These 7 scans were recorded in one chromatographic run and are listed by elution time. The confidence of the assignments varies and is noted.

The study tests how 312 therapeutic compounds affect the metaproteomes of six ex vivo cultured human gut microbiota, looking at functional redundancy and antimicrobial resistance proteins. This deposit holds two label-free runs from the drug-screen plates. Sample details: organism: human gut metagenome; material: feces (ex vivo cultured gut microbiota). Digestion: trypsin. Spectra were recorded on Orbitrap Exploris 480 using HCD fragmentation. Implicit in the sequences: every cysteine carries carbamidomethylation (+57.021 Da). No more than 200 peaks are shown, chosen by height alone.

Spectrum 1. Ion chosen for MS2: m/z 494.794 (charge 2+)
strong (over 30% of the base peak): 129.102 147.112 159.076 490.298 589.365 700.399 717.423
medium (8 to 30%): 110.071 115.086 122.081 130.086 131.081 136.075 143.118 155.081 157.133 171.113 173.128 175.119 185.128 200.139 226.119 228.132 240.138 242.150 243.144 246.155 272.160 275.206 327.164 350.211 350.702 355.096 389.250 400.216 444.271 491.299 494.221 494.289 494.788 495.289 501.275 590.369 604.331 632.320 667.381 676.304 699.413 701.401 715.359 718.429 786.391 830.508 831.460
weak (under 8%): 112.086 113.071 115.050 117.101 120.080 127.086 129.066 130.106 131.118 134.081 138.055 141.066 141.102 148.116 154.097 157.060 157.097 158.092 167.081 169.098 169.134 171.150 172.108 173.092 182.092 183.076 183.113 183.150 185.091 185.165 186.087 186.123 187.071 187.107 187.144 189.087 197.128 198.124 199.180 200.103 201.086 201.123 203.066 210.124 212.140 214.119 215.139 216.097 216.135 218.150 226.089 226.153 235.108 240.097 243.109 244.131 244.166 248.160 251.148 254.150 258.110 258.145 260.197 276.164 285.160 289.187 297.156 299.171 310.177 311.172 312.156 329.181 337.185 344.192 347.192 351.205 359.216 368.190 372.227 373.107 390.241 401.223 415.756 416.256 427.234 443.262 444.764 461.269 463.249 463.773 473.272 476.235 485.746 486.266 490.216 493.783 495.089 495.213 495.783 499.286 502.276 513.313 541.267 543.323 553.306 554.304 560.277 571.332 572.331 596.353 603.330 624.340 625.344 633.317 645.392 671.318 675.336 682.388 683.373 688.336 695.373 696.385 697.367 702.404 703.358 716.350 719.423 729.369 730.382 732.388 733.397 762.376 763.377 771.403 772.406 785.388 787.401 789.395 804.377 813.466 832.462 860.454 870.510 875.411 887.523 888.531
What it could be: {"TGIQVTNKK": 0.99}
Annotated peaks: 147.112 y1, 275.206 y2, 389.250 y3, 490.298 y4, 589.365 y5, 717.423 y6, 359.216 y6²⁺, 830.508 y7, 415.756 y7²⁺, 887.523 y8, 444.271 y8²⁺, 159.076 b2, 272.160 b3, 400.216 b4, 499.286 b5, 129.102 y1-H2O, 130.086 y1-NH3, 372.227 y3-NH3, 473.272 y4-NH3, 699.413 y6-H2O, 700.399 y6-NH3, 350.211 y6-H2O²⁺, 350.702 y6-NH3²⁺, 870.510 y8-NH3, 141.066 b2-H2O, 254.150 b3-H2O, 131.081 a2, 244.166 a3, 494.788 prec²⁺, 299.171 internal GIQ, 311.172 internal QVT-H2O, 329.181 internal QVT, 344.192 internal TNK, 443.262 internal VTNK, 130.106 y1-H2O isotope, 148.116 y1 isotope, 351.205 y6-NH3²⁺ isotope, 416.256 y7²⁺ isotope, 491.299 y4 isotope, 495.289 prec²⁺ isotope, 590.369 y5 isotope, 701.401 y6-NH3 isotope, 702.404 y6-NH3 2nd isotope, 718.429 y6 isotope, 888.531 y8 isotope

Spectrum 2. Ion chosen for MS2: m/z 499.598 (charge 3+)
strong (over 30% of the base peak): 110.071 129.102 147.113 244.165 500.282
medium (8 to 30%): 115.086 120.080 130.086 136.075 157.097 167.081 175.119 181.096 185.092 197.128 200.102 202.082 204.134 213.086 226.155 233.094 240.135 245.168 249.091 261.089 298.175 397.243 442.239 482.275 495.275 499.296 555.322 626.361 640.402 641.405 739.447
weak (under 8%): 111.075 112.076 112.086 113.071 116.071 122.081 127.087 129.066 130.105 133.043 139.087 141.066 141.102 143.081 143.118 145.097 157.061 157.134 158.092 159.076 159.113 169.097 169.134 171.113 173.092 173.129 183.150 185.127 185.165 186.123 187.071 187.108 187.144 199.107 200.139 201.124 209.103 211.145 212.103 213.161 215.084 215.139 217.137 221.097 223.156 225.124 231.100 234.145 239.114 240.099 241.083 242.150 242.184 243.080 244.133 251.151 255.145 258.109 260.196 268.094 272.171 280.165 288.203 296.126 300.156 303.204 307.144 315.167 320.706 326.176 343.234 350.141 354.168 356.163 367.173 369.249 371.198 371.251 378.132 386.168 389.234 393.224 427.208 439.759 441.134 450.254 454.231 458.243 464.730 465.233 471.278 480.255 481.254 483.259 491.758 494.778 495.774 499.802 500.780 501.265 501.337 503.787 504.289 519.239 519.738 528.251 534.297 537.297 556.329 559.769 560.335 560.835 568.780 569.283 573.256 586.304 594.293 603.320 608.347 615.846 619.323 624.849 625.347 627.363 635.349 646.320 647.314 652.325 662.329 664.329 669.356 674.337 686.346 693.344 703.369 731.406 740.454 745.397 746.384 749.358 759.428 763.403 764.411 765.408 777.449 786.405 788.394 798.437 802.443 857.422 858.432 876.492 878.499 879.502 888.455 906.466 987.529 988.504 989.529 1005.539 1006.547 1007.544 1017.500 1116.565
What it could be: {"M(ox)TEIQTHPTVVPK": 0.99}
Annotated peaks: 147.113 y1, 244.165 y2, 343.234 y3, 640.402 y6, 320.706 y6²⁺, 389.234 y7²⁺, 878.499 y8, 439.759 y8²⁺, 503.787 y9²⁺, 560.335 y10²⁺, 624.849 y11²⁺, 249.091 b2, 378.132 b3, 528.251 b9²⁺, 129.102 y1-H2O, 130.086 y1-NH3, 226.155 y2-H2O, 989.529 y9-NH3, 494.778 y9-H2O²⁺, 495.275 y9-NH3²⁺, 615.846 y11-H2O²⁺, 185.092 b2-CH4SO, 519.239 b9-H2O²⁺, 568.780 b10-H2O²⁺, 221.097 a2, 350.141 a3, 280.165 internal PTV-H2O, 298.175 internal PTV, 367.173 internal QTH, 397.243 internal PTVV, 480.255 internal IQTH, 110.071 Imm-H, 111.075 Imm-H isotope, 130.105 y1-H2O isotope, 245.168 y2 isotope, 495.774 y9-NH3²⁺ isotope, 504.289 y9²⁺ isotope, 560.835 y10²⁺ isotope, 569.283 b10-H2O²⁺ isotope, 625.347 y11²⁺ isotope, 641.405 y6 isotope, 879.502 y8 isotope

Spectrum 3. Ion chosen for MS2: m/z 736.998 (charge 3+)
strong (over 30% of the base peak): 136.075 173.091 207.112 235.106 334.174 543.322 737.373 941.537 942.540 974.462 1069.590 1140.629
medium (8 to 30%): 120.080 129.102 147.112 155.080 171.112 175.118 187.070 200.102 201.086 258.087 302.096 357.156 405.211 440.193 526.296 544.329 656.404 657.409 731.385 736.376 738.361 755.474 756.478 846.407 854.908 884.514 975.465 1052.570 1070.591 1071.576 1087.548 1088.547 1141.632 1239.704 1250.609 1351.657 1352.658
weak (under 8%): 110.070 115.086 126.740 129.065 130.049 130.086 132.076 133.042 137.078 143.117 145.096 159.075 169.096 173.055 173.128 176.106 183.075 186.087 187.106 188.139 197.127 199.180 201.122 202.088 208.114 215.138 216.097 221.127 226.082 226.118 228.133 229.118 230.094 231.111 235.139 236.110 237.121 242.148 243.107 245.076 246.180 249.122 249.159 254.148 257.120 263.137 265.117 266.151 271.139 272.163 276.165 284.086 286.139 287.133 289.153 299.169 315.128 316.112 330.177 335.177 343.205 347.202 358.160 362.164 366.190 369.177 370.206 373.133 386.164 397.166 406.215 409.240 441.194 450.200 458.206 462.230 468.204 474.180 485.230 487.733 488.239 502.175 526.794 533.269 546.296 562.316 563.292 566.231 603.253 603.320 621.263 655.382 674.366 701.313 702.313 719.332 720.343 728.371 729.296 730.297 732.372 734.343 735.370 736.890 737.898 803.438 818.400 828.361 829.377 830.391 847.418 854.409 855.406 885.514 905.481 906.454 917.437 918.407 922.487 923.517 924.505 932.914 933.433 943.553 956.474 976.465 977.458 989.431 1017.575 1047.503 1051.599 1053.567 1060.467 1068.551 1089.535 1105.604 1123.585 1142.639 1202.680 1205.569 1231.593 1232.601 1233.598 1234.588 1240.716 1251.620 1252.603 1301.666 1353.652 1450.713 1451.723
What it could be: {"AEDGEPCVTYIGADGAGHYVK": 0.99}
Annotated peaks: 147.112 y1, 246.180 y2, 409.240 y3, 546.296 y4, 603.320 y5, 731.385 y7, 366.190 y7²⁺, 846.407 y8, 917.437 y9, 974.462 y10, 487.733 y10²⁺, 1087.548 y11, 1250.609 y12, 1351.657 y13, 1450.713 y14, 854.409 y16²⁺, 201.086 b2, 316.112 b3, 373.133 b4, 502.175 b5, 129.102 y1-H2O, 130.086 y1-NH3, 829.377 y8-NH3, 1060.467 y20-H2O²⁺, 183.075 b2-H2O, 173.091 a2, 474.180 a5, 186.087 internal GAG, 242.148 internal IGA, 284.086 internal EDG-H2O, 302.096 internal EDG, 315.128 internal ADGA, 334.174 internal YIG, 357.156 internal PCV, 405.211 internal YIGA, 458.206 internal PCVT, 621.263 internal PCVTY, 110.070 Imm-H, 133.042 Imm-C(cam), 136.075 Imm-Y, 137.078 Imm-Y isotope, 202.088 b2 isotope, 335.177 internal YIG isotope, 358.160 internal PCV isotope, 406.215 internal YIGA isotope, 488.239 y10²⁺ isotope, 847.418 y8 isotope, 854.908 y16²⁺ isotope, 855.406 y16²⁺ 2nd isotope, 975.465 y10 isotope, 976.465 y10 2nd isotope, 1088.547 y11 isotope, 1251.620 y12 isotope, 1352.658 y13 isotope, 1353.652 y13 2nd isotope, 1451.723 y14 isotope

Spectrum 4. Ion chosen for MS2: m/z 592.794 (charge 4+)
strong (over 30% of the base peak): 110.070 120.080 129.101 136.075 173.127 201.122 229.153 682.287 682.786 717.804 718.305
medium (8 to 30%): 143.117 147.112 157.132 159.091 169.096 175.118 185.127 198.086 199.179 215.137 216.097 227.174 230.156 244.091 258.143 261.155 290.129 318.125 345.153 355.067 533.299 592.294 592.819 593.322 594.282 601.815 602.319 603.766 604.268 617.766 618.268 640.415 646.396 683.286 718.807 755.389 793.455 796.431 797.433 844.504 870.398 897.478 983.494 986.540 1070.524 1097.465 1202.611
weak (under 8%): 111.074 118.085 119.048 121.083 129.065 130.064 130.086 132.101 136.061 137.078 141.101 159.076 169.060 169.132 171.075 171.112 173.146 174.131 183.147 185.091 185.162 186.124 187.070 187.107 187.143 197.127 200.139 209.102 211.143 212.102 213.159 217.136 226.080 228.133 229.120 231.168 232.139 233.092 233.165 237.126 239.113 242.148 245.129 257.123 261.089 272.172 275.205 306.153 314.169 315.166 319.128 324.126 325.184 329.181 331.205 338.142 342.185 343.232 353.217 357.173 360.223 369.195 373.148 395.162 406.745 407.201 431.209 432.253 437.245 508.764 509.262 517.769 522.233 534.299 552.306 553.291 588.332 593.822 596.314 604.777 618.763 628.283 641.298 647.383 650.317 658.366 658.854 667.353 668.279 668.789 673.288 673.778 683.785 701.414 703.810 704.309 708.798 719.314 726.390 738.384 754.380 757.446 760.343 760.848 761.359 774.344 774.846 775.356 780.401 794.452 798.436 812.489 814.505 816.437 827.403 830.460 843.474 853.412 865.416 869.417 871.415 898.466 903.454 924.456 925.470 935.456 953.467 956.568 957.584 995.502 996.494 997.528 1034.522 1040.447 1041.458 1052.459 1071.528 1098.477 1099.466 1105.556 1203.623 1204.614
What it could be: {"MWINTYNELPAHTPFGGYKK at M+1": 0.65, "MWINTYN(deam)ELPAHTPFGGYKK": 0.20, "something unlisted": 0.15}
The extra dalton could be deamidation or an isotope peak.
Annotated peaks under the best match: 147.112 y1, 275.205 y2, 552.306 y5, 796.431 y7, 897.478 y8, 1034.522 y9, 517.769 y9²⁺, 1105.556 y10, 553.291 y10²⁺, 369.195 y10³⁺, 1202.611 y11, 601.815 y11²⁺, 658.366 y12²⁺, 318.125 b2, 431.209 b3, 129.101 y1-H2O, 130.086 y1-NH3, 508.764 y9-H2O²⁺, 509.262 y9-NH3²⁺, 628.283 b5-H2O, 290.129 a2, 306.153 internal PAH, 329.181 internal INT, 357.173 internal NEL, 407.201 internal PAHT, 522.233 internal PFGGY, 110.070 Imm-H, 120.080 Imm-F, 136.075 Imm-Y, 159.091 Imm-W, 111.074 Imm-H isotope, 121.083 Imm-F isotope, 137.078 Imm-Y isotope, 319.128 b2 isotope, 602.319 y11²⁺ isotope, 797.433 y7 isotope, 798.436 y7 2nd isotope, 1203.623 y11 isotope

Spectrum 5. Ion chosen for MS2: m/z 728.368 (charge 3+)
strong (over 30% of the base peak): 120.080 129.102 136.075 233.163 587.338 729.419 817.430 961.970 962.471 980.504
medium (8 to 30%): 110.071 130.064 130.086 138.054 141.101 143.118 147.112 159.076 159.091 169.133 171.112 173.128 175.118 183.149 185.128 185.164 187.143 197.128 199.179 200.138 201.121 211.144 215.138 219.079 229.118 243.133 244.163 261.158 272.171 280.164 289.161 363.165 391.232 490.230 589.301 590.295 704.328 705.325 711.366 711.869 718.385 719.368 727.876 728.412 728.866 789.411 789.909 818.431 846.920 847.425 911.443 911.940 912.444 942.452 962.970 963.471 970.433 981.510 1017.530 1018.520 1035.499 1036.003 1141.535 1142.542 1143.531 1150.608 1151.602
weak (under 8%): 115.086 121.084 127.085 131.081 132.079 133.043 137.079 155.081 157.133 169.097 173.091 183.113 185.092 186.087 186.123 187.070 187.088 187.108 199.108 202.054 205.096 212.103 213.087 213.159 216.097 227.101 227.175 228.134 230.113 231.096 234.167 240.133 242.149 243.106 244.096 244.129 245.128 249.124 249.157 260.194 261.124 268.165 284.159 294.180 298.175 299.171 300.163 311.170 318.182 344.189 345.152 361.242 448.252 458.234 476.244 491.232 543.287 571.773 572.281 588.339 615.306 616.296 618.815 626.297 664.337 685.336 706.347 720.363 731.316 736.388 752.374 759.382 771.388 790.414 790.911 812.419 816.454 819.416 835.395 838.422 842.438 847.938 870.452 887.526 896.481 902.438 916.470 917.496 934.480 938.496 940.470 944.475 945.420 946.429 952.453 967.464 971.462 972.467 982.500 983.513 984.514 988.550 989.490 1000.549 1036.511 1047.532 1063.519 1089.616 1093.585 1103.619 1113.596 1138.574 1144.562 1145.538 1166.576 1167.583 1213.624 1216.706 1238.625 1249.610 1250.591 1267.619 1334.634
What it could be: not identified

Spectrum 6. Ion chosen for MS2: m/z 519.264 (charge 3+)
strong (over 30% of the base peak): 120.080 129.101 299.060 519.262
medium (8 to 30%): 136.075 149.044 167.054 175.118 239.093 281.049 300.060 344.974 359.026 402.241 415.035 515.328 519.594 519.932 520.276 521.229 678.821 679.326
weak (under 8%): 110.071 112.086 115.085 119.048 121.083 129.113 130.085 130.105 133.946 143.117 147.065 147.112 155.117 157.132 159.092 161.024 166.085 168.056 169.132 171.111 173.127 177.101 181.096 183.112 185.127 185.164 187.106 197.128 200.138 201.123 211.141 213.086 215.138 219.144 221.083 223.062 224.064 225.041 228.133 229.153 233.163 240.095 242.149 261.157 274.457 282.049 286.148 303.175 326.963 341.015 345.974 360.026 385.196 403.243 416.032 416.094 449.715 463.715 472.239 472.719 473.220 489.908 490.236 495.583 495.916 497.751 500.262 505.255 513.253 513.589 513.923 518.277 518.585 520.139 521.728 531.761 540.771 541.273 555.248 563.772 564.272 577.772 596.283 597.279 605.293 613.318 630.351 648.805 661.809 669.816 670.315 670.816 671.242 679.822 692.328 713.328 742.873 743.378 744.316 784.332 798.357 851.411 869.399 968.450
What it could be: {"AKFEALVEDLVQR with a calcium ion in place of two protons (+37.947 Da); the site is not settled": 0.90}
Annotated peaks: 175.118 y1, 303.175 y2, 402.241 y3, 515.328 y4, 630.351 y5, 505.255 y8²⁺, 540.771 y9²⁺, 605.293 y10²⁺, 678.821 y11²⁺, 742.873 y12²⁺, 495.583 y12³⁺, 200.138 b2, 463.715 b8²⁺, 521.229 b9²⁺, 577.772 b10²⁺, 286.148 y2-NH3, 613.318 y5-NH3, 531.761 y9-H2O²⁺, 596.283 y10-H2O²⁺, 669.816 y11-H2O²⁺, 670.315 y11-NH3²⁺, 183.112 b2-NH3, 513.253 prec-H2O³⁺, 513.589 prec-NH3³⁺, 519.262 prec³⁺, 112.086 Imm-R-NH3, 120.080 Imm-F, 129.113 Imm-R, 121.083 Imm-F isotope, 403.243 y3 isotope, 495.916 y12³⁺ isotope, 513.923 prec-NH3³⁺ isotope, 519.594 prec³⁺ isotope, 519.932 prec³⁺ 2nd isotope, 521.728 b9²⁺ isotope, 541.273 y9²⁺ isotope, 670.816 y11-NH3²⁺ isotope, 679.326 y11²⁺ isotope, 679.822 y11²⁺ 2nd isotope, 743.378 y12²⁺ isotope

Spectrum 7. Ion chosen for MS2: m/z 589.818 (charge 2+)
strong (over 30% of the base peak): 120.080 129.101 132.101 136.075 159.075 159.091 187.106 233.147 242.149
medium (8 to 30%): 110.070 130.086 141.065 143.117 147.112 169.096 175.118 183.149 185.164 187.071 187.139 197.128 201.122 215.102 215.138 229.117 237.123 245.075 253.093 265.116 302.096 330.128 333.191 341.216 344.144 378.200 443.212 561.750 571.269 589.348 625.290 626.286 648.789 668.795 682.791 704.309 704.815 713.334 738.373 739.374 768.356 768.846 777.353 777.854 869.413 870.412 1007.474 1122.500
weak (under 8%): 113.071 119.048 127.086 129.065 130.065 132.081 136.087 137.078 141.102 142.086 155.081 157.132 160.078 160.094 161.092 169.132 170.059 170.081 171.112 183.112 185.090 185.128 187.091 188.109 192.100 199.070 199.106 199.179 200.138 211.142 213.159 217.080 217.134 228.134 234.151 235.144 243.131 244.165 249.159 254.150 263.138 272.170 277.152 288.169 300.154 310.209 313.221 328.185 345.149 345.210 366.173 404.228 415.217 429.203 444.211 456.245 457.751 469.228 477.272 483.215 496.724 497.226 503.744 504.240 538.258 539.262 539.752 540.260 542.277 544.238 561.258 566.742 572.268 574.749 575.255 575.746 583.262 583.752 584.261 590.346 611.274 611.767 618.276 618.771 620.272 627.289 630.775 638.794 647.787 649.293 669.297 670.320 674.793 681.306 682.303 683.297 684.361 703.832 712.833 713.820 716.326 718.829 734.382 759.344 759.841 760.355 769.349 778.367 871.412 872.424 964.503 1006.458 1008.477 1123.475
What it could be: {"GALVDDIVYTI": 0.99}
Annotated peaks: 132.101 y1, 233.147 y2, 129.065 b2, 242.149 b3, 341.216 b4, 456.245 b5, 571.269 b6, 215.138 y2-H2O, 378.200 y3-H2O, 477.272 y4-H2O, 313.221 a4, 136.075 Imm-Y, 137.078 Imm-Y isotope, 234.151 y2 isotope, 572.268 b6 isotope